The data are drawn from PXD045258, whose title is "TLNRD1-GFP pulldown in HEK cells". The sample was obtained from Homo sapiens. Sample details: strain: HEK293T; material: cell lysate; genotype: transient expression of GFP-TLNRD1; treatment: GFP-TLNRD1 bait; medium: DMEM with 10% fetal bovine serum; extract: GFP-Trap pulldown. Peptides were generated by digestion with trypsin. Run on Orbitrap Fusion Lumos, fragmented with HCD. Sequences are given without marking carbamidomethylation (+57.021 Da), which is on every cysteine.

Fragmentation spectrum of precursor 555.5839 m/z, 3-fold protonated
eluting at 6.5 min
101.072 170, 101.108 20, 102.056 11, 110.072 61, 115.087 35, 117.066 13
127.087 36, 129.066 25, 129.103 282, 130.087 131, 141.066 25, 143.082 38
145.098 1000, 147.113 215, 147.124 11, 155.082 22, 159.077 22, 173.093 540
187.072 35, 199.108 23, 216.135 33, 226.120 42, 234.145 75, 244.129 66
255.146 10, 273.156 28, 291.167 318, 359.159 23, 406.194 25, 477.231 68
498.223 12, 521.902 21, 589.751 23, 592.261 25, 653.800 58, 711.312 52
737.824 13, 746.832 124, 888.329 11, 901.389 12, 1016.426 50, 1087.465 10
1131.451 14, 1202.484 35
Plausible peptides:
1. TAADKDRGEEDADGSK, probability 0.99
Modifications: none | Calculated mass: 1663.7285 Da | Share of listed intensity explained: 87% | Protein: Eukaryotic translation initiation factor 4 gamma 1 (EIF4G1, Q04637) | Species: Homo sapiens | Neutral mass: 1663.730 Da | Order not shown by the fragments: D6-E10
Annotation: 147.113: y1 +K | 234.145: y2 +S | 291.167: y3 +G | 406.194: y4 +D | 477.231: y5 +A | 592.261: y6 +D | 589.751: y11 2+ | 653.800: y12 2+ +K | 711.312: y13 2+ +D | 746.832: y14 2+ +A | 498.223: y14 3+ | 521.902: y15 3+ +A | 173.093: b2 +TA | 244.129: b3 +A | 359.159: b4 +D | 129.103: y1-H2O | 130.087: y1-NH3 | 273.156: y3-H2O | 737.824: y14-H2O 2+ | 155.082: b2-H2O | 226.120: b3-H2O | 145.098: a2 | 216.135: a3 | 115.087: internal AA-CO | 143.082: internal AA | 159.077: internal AD-CO | 187.072: internal AD | 101.108: K immonium | 102.056: E immonium